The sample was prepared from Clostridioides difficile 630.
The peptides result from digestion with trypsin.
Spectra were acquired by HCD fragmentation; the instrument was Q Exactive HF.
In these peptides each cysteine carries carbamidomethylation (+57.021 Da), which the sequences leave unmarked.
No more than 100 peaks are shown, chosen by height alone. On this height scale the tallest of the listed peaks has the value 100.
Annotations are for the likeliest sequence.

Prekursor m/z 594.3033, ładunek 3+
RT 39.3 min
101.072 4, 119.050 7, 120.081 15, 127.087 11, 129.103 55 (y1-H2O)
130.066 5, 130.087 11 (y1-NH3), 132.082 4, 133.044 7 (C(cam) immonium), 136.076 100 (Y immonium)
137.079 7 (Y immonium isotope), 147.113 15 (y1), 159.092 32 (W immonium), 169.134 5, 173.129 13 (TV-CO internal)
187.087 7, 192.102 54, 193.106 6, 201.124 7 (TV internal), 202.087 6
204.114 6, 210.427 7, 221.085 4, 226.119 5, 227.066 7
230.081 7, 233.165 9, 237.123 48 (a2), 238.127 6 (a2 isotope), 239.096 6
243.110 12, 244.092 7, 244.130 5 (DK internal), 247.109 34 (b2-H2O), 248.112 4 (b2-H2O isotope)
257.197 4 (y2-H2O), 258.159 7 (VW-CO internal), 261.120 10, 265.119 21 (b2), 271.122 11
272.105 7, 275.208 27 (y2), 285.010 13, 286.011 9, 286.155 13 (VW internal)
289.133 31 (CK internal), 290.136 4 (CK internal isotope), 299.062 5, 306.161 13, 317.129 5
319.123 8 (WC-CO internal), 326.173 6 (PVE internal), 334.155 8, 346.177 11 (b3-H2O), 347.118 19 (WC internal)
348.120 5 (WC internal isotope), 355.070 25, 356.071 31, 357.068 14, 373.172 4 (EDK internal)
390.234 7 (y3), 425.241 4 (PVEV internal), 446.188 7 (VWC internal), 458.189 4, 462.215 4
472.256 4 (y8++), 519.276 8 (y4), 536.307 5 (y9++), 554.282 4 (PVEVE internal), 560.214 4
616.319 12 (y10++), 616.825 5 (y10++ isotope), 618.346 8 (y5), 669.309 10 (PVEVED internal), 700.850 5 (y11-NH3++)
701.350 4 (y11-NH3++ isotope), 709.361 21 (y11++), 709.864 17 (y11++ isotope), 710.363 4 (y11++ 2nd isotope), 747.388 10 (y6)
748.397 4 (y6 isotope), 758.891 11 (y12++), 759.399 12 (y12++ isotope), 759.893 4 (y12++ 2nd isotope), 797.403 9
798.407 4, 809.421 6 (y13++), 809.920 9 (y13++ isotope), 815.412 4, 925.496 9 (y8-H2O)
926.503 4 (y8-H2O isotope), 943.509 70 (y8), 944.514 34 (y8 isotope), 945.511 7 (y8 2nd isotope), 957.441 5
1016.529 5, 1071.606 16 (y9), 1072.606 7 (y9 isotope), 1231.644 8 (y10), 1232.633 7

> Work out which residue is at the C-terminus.
K, that is, lysine.

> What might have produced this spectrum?
1) YTVWCKPVEVEDKK	99%

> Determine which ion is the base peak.
The ion Y immonium accounts for m/z 136.076: the immonium ion of tyrosine.

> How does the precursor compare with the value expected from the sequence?
Calculated m/z: 594.3028; error: +0.8 ppm.

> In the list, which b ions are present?
b2.

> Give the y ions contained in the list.
y1, y2, y3, y4, y5, y6, y8, y9, y10, y11, y12 and y13.